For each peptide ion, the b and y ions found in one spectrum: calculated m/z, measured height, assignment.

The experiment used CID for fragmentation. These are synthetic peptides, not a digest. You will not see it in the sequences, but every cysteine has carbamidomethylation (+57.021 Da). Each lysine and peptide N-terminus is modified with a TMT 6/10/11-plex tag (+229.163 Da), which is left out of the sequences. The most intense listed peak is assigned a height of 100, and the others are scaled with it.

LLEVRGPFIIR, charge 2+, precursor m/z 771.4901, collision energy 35
288.20 3 y2
343.25 38 b1
401.29 3 y3
420.78 2 b5(2+)
456.34 23 b2
479.30 25 y8(2+)
543.82 5 y9(2+)
548.36 3 y4
571.35 10 b8(2+)
585.38 100 b3
600.37 8 y10(2+)
627.89 38 b9(2+)
645.41 10 y5
684.45 82 b4
702.43 66 y6
840.55 34 b5
858.53 3 y7
897.57 15 b6
957.60 59 y8
994.62 2 b7
1086.64 5 y9
1141.69 3 b8
1199.73 20 y10
1254.78 13 b9
1367.86 72 b10

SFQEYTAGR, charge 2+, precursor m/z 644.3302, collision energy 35
232.14 2 y2
303.18 5 y3
317.20 21 b1
404.23 7 y4
464.27 16 b2
486.23 1 y8(2+)
567.29 80 y5
592.33 30 b3
696.33 16 y6
721.37 100 b4
824.39 18 y7
884.44 36 b5
971.46 37 y8
985.48 33 b6
1056.52 27 b7
1113.54 37 b8

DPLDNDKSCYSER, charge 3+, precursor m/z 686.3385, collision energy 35
345.20 33 b1
442.25 1 b2
554.26 3 y4
555.33 5 b3
579.79 58 y7(2+)
628.85 10 b7(2+)
637.31 3 y8(2+)
670.36 39 b4
672.36 6 b8(2+)
694.33 30 y9(2+)
714.29 2 y5
751.84 2 y10(2+)
752.38 5 b9(2+)
784.40 2 b5
801.32 4 y6
808.38 2 y11(2+)
833.91 3 b10(2+)
856.91 100 y12(2+)
877.43 5 b11(2+)
899.43 22 b6
941.95 27 b12(2+)
1158.58 1 y7

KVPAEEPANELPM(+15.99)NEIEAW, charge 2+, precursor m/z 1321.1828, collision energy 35
587.43 12 b1
686.50 21 b2
697.91 2 b9(2+)
762.43 6 b10(2+)
783.55 1 b3
818.97 11 b11(2+)
854.59 4 b4
867.50 2 b12(2+)
908.38 2 y7
941.01 17 b13(2+)
983.63 15 b5
998.03 5 b14(2+)
1005.43 29 y8
1062.56 18 b15(2+)
1112.67 35 b6
1118.52 16 y9
1183.62 32 b17(2+)
1209.72 4 b7
1219.14 41 b18(2+)
1247.56 2 y10
1280.76 20 b8
1394.80 8 b9
1523.85 26 b10
1529.69 9 y13
1636.93 100 b11
1658.74 2 y14
1881.02 1 b13
1955.87 5 y17

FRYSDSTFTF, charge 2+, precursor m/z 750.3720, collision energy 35
267.13 11 y2
377.24 3 b1
414.20 12 y3
449.73 100 b5(2+)
493.25 6 b6(2+)
515.25 1 y4
533.34 4 b2
543.77 20 b7(2+)
602.28 5 y5
617.31 67 b8(2+)
667.83 97 b9(2+)
696.40 2 b3
783.44 2 b4
898.46 24 b5
967.40 2 y8
985.49 5 b6
1086.54 14 b7
1123.51 2 y9
1233.61 24 b8
1334.66 3 b9

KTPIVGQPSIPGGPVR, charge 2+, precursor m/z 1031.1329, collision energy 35
371.24 2 y3
428.26 1 y4
485.28 3 y5
582.34 47 y6
587.43 61 b1
683.93 4 b9(2+)
687.40 5 y14(2+)
688.48 36 b2
695.42 5 y7
740.47 4 b10(2+)
782.45 3 y8
785.53 2 b3
846.02 1 b13(2+)
879.50 56 y9
898.61 29 b4
944.08 6 b15(2+)
997.68 33 b5
1007.56 4 y10
1054.70 9 b6
1064.58 45 y11
1163.65 24 y12
1182.76 51 b7
1276.74 4 y13
1366.85 11 b9
1373.79 100 y14
1474.84 49 y15
1479.93 39 b10
1634.00 2 b12
1691.03 2 b13
1887.15 6 b15

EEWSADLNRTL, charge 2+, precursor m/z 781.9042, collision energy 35
359.21 10 b1
389.25 1 y3
488.26 21 b2
503.29 7 y4
616.38 86 y5
665.83 31 b9(2+)
674.33 15 b3
716.36 9 b10(2+)
731.40 6 y6
761.37 9 b4
802.44 4 y7
832.40 8 b5
889.47 10 y8
947.43 100 b6
1060.51 10 b7
1075.55 20 y9
1174.56 5 b8
1204.60 9 y10

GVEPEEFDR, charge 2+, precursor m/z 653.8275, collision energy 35
287.19 10 b1
290.15 2 y2
386.26 17 b2
437.21 41 y3
515.30 100 b3
566.26 49 y4
612.36 3 b4
695.30 1 y5
741.40 56 b5
792.35 78 y6
870.44 68 b6
921.39 12 y7
1017.51 12 b7
1020.46 7 y8
1132.54 90 b8

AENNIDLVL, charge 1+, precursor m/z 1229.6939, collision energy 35
430.25 3 b2
544.29 3 b3
658.34 14 b4
771.42 16 b5
886.45 89 b6
999.53 69 b7
1098.60 100 b8

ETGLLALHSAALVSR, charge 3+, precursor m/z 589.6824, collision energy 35
262.15 2 y2
359.21 3 b1
361.22 5 y3
420.74 45 y8(2+)
460.26 3 b2
474.30 9 y4
477.28 8 y9(2+)
512.80 7 y10(2+)
517.28 4 b3
532.82 40 b8(2+)
545.34 26 y5
569.34 5 y11(2+)
576.33 43 b9(2+)
611.85 8 b10(2+)
616.38 36 y6
625.88 2 y12(2+)
630.37 25 b4
647.37 20 b11(2+)
703.41 100 y7
704.92 37 y14(2+)
743.45 26 b5
753.45 7 b13(2+)
796.96 4 b14(2+)
814.49 52 b6
840.47 40 y8
927.57 61 b7
953.55 7 y9
1024.59 4 y10

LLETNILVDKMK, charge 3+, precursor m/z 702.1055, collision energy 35
343.25 14 b1
376.28 13 y1
432.79 100 y3(2+)
456.34 10 b2
490.30 11 y4(2+)
507.32 13 y2
539.84 8 y5(2+)
585.38 19 b3
596.38 15 y6(2+)
652.92 9 y7(2+)
686.43 9 b4
709.94 8 y8(2+)
760.47 25 y9(2+)
799.50 17 b10(2+)
800.47 22 b5
824.99 22 y10(2+)
864.57 20 y3
881.53 40 y11(2+)
913.56 16 b6
979.60 17 y4
1026.64 10 b7
1078.67 11 y5
1125.71 4 b8
1191.75 6 y6
1240.73 28 b9

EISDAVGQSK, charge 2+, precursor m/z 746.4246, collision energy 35
359.21 22 b1
376.28 8 y1
463.31 14 y2
472.30 13 b2
559.33 7 b3
591.37 6 y3
648.39 41 y4
674.36 100 b4
818.49 73 y6
844.46 27 b6
901.48 7 b7
933.52 9 y7
1020.55 23 y8
1029.54 10 b8
1116.57 5 b9
1133.64 16 y9